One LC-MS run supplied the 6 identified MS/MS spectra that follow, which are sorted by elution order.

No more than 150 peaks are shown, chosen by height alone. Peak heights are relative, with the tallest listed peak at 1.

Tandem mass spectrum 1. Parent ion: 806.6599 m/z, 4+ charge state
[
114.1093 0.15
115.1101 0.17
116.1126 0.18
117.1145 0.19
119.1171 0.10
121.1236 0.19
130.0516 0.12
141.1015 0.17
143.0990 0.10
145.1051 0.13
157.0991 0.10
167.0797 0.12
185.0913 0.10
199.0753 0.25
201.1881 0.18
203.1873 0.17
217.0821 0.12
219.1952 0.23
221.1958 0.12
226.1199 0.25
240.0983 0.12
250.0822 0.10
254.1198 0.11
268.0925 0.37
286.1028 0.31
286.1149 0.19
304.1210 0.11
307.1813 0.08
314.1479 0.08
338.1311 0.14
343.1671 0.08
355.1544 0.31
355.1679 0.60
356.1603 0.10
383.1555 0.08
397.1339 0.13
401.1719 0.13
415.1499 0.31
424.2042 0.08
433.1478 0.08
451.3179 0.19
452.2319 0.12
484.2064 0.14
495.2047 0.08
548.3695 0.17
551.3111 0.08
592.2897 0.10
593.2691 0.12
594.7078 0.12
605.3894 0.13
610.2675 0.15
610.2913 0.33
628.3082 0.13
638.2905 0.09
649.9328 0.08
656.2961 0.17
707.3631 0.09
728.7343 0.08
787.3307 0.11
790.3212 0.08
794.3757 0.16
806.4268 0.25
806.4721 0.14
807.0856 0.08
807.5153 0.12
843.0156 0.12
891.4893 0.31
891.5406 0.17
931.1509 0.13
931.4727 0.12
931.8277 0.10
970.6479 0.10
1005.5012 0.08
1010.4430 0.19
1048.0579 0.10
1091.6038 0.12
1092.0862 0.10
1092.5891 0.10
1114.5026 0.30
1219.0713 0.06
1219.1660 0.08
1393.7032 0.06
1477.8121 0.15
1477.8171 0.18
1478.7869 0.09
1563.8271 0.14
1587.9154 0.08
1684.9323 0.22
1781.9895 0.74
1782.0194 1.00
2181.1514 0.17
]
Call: [+42.0106]-SSSEPQEPSAPSSEPPSSDQSISK[+304.2054]K[+304.2054]
Confidence: 0.90
Next best: none in contention
Chemical formula: C121[13C]14H219N35[15N]2O53
Bond coverage: 9 of 24
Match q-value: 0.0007
Ion assignments:
1782.0194: y(11)
286.1028: b(3)-H2O
415.1499: b(4)-H2O
199.0753: b(2)-H2O
117.1145: reporter
451.3179: y(1)
116.1126: reporter
115.1101: reporter
114.1093: reporter
484.2064: int EPQE
931.1509: y(21)^3+
130.0516: b(1)
217.0821: b(2)
1091.6038: y(15)^2+
119.1171: reporter
970.6479: y(3)
1219.1660: y(18)^2+
1587.9154: y(9)

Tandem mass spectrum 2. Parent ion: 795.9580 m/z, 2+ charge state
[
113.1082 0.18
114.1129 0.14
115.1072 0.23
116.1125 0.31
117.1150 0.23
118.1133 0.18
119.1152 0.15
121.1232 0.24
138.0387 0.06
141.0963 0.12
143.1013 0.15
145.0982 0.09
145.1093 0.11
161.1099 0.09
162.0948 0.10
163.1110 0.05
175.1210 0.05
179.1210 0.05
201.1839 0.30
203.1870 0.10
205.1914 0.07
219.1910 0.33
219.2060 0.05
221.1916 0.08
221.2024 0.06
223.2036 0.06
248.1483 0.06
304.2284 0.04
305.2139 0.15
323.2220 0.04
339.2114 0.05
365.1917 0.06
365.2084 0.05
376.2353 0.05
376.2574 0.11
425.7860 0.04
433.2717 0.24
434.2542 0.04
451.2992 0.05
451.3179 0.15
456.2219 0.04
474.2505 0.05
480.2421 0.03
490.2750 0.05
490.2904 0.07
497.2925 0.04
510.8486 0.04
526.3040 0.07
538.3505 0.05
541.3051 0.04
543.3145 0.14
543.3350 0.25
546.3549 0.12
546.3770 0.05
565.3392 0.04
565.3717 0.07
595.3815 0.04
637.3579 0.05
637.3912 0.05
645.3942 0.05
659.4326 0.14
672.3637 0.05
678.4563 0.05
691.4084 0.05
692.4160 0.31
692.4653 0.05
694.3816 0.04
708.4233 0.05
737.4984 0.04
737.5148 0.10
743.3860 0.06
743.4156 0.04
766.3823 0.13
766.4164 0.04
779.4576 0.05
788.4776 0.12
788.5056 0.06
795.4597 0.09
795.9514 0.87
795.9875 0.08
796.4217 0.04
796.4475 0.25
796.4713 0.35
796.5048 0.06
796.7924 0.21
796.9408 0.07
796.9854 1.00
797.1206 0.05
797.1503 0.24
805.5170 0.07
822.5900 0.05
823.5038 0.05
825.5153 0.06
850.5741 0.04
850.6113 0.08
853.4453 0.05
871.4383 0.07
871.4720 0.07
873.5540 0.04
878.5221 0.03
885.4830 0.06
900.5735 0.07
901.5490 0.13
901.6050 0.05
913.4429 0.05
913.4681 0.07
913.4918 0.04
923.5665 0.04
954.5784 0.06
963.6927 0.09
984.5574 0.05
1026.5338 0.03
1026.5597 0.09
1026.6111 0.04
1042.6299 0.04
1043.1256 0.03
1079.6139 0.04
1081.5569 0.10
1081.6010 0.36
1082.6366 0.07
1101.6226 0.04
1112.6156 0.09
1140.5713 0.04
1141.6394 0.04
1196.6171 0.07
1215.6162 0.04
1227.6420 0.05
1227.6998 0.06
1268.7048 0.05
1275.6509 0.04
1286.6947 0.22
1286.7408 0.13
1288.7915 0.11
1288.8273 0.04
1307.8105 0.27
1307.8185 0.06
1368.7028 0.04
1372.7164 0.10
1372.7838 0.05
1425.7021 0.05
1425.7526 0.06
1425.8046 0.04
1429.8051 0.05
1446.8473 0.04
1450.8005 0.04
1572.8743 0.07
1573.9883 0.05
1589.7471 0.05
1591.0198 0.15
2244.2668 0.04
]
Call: [+304.2054]-ANFEFINK[+304.2054]
Confidence: 0.90
Next best: none in contention
Chemical formula: C60[13C]14H115N17[15N]2O19
Bond coverage: 7 of 7
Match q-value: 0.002
Ion assignments:
116.1125: reporter
115.1072: reporter
117.1150: reporter
113.1082: reporter
118.1133: reporter
119.1152: reporter
305.2139: cleaved tag
451.3179: y(1)
114.1129: reporter
376.2574: b(1)
1026.5597: b(6)
913.4681: b(5)
565.3717: y(2)
490.2904: b(2)
885.4830: a(5)
825.5153: y(4)
637.3579: b(3)
678.4563: y(3)
766.4164: b(4)
1101.6226: y(6)

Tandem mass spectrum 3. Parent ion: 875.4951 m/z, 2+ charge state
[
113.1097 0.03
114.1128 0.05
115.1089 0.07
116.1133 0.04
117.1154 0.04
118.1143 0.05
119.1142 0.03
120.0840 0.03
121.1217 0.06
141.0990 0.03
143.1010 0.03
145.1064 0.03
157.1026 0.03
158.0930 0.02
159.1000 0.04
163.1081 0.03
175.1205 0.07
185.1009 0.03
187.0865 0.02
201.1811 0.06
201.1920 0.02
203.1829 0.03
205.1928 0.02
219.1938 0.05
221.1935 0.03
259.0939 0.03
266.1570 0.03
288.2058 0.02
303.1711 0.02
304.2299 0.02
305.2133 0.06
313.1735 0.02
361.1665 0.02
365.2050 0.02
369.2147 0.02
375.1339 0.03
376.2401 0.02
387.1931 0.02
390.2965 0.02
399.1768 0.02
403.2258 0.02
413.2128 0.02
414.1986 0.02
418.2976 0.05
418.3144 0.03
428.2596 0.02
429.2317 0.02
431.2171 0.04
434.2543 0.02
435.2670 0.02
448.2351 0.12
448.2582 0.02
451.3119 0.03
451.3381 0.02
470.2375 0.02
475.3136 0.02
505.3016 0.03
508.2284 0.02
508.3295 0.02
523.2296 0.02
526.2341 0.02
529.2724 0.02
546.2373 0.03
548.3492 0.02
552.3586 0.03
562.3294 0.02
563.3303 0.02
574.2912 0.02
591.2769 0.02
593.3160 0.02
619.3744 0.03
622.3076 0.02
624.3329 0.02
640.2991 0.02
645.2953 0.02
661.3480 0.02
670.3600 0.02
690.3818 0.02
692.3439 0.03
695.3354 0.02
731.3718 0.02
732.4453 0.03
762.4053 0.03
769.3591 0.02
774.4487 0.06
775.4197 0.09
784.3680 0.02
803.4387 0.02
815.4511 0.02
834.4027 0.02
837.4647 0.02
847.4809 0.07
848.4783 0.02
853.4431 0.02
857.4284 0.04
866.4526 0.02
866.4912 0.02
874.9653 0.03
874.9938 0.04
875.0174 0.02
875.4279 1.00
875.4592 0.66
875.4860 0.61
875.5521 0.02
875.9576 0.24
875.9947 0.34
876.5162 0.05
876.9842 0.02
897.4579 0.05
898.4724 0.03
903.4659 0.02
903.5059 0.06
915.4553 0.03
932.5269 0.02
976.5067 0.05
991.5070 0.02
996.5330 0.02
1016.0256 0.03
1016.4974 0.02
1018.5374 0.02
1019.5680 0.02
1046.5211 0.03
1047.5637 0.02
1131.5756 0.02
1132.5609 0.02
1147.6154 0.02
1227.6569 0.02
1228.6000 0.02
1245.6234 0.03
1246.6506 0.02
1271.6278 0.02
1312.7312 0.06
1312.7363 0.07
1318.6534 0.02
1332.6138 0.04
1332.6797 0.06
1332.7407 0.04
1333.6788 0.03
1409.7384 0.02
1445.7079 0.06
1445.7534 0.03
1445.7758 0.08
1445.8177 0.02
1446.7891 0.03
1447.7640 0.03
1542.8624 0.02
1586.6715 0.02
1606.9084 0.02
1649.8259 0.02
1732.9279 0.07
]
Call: [+304.2054]-LSNLDELGVTTGAR
Confidence: 0.98
Next best: none in contention
Chemical formula: C67[13C]7H128N21[15N]O26
Bond coverage: 7 of 13
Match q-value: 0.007
Ion assignments:
875.4860: parent^2+
875.9947: parent^2+ 13C
847.4809: b(5)
115.1089: reporter
175.1205: y(1)
903.5059: y(9)
305.2133: cleaved tag
1332.6797: y(13)
774.4487: y(8)
121.1217: reporter
114.1128: reporter
118.1143: reporter
976.5067: b(6)
418.2976: b(1)
117.1154: reporter
116.1133: reporter
119.1142: reporter
619.3744: b(3)
732.4453: b(4)
1245.6234: y(12)
1333.6788: y(13) 13C
113.1097: reporter
866.4912: parent-H2O^2+
158.0930: y(1)-NH3
390.2965: a(1)
848.4783: b(5) 13C
1018.5374: y(10)
1227.6569: y(12)-H2O
387.1931: y(4)-NH3
1228.6000: y(12)-NH3

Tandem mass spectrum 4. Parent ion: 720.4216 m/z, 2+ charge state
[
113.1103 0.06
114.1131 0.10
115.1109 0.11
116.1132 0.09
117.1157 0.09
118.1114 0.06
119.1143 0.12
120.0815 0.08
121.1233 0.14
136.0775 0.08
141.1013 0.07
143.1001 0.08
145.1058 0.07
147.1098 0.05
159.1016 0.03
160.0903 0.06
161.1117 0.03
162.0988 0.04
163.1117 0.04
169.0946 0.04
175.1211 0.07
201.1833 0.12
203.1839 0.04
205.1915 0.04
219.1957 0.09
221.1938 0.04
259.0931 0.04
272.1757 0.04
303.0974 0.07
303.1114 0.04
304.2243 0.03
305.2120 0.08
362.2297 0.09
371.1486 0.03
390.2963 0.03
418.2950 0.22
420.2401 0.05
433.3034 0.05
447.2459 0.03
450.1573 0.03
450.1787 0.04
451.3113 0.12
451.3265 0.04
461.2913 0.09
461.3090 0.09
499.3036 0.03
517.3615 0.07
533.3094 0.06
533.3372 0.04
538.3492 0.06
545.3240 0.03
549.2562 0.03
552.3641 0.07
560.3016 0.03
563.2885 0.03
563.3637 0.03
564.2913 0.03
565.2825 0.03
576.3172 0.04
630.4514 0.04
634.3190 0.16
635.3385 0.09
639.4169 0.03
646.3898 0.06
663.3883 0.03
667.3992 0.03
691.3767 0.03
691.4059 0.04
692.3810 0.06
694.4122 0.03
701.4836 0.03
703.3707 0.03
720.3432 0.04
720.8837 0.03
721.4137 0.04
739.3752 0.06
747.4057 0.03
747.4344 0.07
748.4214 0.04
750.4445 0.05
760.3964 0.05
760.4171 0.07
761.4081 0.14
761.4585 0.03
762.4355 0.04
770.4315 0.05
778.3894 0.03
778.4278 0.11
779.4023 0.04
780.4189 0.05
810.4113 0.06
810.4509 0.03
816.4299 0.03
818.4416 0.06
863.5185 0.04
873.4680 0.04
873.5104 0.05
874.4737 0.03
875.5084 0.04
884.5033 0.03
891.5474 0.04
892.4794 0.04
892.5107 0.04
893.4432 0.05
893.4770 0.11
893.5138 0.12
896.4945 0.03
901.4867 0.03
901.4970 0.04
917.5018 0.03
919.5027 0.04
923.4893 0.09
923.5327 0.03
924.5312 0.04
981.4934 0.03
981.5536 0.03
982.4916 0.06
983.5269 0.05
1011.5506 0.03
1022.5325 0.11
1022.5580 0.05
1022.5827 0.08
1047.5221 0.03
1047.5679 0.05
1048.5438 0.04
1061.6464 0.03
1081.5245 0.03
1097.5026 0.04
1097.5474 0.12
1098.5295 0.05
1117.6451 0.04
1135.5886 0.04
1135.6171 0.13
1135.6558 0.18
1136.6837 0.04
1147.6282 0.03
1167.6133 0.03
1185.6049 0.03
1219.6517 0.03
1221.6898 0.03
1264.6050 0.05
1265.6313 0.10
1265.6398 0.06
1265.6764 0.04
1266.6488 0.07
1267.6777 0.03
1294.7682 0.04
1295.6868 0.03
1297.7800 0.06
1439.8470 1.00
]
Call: [+304.2054]-LVLAYNTVSR
Confidence: 0.90
Next best: none in contention
Chemical formula: C58[13C]7H110N17[15N]O18
Bond coverage: 6 of 9
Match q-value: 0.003
Ion assignments:
1439.8470: parent
418.2950: b(1)
119.1143: reporter
115.1109: reporter
114.1131: reporter
923.4893: y(8)
116.1132: reporter
117.1157: reporter
136.0775: imm Y
305.2120: cleaved tag
175.1211: y(1)
517.3615: b(2)
739.3752: y(6)
113.1103: reporter
118.1114: reporter
810.4113: y(7)
1022.5580: y(9)
630.4514: b(3)
576.3172: y(5)
390.2963: a(1)
1061.6464: b(7)-H2O
701.4836: b(4)

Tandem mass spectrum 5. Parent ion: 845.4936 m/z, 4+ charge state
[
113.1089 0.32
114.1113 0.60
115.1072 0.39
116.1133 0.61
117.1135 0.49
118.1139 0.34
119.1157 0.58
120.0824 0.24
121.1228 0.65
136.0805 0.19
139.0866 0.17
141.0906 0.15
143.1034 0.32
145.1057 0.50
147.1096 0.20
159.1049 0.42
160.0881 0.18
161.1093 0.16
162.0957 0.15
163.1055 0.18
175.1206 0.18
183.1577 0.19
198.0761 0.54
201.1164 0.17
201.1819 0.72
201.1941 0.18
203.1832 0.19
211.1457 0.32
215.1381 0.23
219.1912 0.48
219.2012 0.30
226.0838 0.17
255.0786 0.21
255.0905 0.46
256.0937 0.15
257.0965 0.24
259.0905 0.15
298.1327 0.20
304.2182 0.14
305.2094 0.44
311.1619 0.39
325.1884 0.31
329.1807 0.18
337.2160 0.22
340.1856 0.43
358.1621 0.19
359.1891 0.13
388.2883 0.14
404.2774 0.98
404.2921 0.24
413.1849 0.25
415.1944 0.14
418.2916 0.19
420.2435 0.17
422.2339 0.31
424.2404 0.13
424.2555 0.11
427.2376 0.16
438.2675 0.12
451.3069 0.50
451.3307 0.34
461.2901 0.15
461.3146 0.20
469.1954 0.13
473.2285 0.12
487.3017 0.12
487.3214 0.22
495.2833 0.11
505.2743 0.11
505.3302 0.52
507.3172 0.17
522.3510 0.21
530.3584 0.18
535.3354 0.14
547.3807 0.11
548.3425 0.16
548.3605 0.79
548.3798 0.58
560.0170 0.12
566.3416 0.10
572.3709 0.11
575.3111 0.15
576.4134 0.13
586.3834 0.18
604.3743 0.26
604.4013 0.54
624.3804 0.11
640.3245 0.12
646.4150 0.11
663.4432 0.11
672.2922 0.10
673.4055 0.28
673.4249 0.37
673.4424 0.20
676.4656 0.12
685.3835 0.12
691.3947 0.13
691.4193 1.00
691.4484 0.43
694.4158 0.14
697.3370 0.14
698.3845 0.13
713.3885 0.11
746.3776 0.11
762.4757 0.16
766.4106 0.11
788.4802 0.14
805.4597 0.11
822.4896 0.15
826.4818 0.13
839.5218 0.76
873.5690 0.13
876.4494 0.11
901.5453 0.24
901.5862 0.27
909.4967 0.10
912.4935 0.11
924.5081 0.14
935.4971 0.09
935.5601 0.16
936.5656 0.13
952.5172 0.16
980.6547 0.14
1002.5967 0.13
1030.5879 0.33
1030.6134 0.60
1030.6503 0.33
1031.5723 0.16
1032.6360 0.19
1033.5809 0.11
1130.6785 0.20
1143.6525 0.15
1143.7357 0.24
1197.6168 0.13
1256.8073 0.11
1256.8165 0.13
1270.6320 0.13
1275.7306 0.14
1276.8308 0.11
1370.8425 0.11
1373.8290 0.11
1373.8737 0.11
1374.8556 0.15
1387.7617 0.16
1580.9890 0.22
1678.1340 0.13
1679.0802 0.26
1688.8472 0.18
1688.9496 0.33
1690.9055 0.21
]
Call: [+304.2054]-VTVSPLELEDANEPPLNIYK[+304.2054]PK[+304.2054]
Confidence: 0.99
Next best: none in contention
Chemical formula: C133[13C]21H252N35[15N]3O45
Bond coverage: 14 of 21
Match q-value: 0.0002
Ion assignments:
691.4193: b(4)
404.2774: b(1)
839.5218: y(9)^2+
121.1228: reporter
116.1133: reporter
1030.6134: b(7)
114.1113: reporter
548.3798: y(2)
119.1157: reporter
604.4013: b(3)
505.3302: b(2)
117.1135: reporter
305.2094: cleaved tag
340.1856: int PLE
115.1072: reporter
673.4249: b(4)-H2O
118.1139: reporter
113.1089: reporter
325.1884: int PLN
1143.7357: y(4)
487.3214: b(2)-H2O
1580.9890: y(8)
358.1621: int LED
586.3834: b(3)-H2O
530.3584: y(2)-H2O
1387.7617: b(10)
788.4802: b(5)
980.6547: y(3)
697.3370: int PLELED
698.3845: int PPLNIY
1256.8165: y(5)
576.4134: a(3)
438.2675: int PLNI
560.0170: y(9)^3+
1370.8425: y(6)
572.3709: y(4)^2+

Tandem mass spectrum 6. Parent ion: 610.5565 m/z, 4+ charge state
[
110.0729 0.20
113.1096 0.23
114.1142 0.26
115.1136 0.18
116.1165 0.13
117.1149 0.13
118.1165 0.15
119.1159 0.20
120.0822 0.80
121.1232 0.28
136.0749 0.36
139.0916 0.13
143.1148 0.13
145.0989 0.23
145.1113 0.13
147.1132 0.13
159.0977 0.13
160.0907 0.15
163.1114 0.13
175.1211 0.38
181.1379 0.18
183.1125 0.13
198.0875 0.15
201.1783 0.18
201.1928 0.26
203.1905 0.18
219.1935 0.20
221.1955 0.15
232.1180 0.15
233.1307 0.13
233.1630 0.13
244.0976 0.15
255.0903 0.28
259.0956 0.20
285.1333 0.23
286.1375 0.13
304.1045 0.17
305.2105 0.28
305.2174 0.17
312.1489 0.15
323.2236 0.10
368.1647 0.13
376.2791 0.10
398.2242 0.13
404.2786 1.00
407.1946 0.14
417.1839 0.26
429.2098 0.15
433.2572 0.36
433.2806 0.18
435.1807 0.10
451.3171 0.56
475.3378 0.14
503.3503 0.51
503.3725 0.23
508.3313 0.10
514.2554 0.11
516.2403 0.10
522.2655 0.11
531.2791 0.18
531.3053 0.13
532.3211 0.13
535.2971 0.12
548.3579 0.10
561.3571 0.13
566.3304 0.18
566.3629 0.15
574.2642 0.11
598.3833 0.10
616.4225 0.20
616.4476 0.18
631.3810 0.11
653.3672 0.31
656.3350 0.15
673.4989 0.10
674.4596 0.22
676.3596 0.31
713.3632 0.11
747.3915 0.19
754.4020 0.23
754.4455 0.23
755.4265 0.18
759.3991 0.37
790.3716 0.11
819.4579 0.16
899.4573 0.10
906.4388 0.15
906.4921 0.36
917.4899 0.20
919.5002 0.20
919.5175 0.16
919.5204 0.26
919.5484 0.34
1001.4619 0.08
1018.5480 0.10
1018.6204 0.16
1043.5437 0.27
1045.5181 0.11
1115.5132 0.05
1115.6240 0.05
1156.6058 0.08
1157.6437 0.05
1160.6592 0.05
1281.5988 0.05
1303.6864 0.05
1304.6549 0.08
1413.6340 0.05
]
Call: [+304.2054]-QQDALEFFLHFLDQVER
Confidence: 0.90
Next best: none in contention
Chemical formula: C105[13C]7H167N28[15N]O32
Bond coverage: 8 of 16
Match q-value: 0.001
Ion assignments:
175.1211: y(1)
759.3991: y(6)
676.3596: b(3)
305.2105: cleaved tag
1043.5437: y(8)
114.1142: reporter
113.1096: reporter
119.1159: reporter
110.0729: imm H
747.3915: b(4)
115.1136: reporter
531.2791: y(4)
118.1165: reporter
116.1165: reporter
117.1149: reporter
514.2554: y(4)-NH3
522.2655: y(8)^2+
1156.6058: y(9)
1303.6864: y(10)

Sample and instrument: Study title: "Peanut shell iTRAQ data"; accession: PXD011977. Species of origin: Arachis hypogaea. Conditions of this sample: run type: fraction series; material: shell; extract: high-pH reversed-phase peptide fraction; itraq channels: mixed treatment conditions. Digestion of the proteins employed trypsin. Data acquired on TripleTOF 5600.